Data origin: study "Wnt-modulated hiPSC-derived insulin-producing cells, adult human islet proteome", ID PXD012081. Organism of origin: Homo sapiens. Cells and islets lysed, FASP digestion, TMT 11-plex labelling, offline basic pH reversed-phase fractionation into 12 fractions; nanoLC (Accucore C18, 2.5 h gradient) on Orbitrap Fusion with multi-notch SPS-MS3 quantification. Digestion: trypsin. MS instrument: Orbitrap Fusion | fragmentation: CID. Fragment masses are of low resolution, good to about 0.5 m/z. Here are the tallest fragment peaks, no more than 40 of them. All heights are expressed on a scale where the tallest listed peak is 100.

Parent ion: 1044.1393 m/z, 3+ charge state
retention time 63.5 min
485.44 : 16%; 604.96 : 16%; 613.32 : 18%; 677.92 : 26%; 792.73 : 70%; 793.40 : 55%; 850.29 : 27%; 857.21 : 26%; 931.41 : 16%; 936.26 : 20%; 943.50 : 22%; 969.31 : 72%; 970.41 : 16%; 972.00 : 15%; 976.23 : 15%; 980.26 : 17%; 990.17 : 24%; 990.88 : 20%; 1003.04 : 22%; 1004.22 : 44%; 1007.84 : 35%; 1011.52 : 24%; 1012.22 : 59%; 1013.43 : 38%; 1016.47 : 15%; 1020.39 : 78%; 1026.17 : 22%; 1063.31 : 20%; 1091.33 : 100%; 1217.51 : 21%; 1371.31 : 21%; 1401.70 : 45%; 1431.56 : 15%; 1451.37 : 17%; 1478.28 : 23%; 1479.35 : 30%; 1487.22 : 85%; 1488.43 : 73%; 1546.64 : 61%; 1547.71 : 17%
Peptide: [+229.1629]-C[+57.0215]C[+57.0215]FC[+57.0215]FSPGGEDTEEQQPGK[+229.1629]EGPR (prob. 0.99)
Modifications: a TMT 6/10/11-plex tag on the N-terminus, carbamidomethylation on C1, carbamidomethylation on C2, carbamidomethylation on C4 and a TMT 6/10/11-plex tag on K19
Chemical formula: C125[13C]8H202N34[15N]2O45S3
Theoretical neutral mass: 3129.3996 Da
Error: -1.1 ppm
Matched intensity: 57%
Species: Homo sapiens
Residues whose order the peaks leave open: C2-F3, G9-E10, T12-E13, P17-E20, G21-R23
Identified fragments:
| m/z | ion |
|---|---|
| 969.31 | y7+ |
| 485.44 | y7++ |
| 613.32 | y9++ +QQ |
| 677.92 | y10++ +E |
| 792.73 | y12++ +TE |
| 850.29 | y13++ +D |
| 943.50 | y15++ +GE |
| 972.00 | y16++ +G |
| 1020.39 | y17++ +P |
| 1217.51 | y20++ +C[+57.0215]FS |
| 1371.31 | y22++ +C[+57.0215]F |
| 857.21 | b4+ |
| 1004.22 | b5+ +F |
| 1091.33 | b6+ +S |
| 1431.56 | b10+ |
| 1546.64 | b11+ +D |
| 1401.70 | b20++ |
| 1011.52 | y17-H2O++ |
| 976.23 | a5+ |
| 1063.31 | a6+ |
| 970.41 | y7+ isotope |
| 1547.71 | b11+ isotope |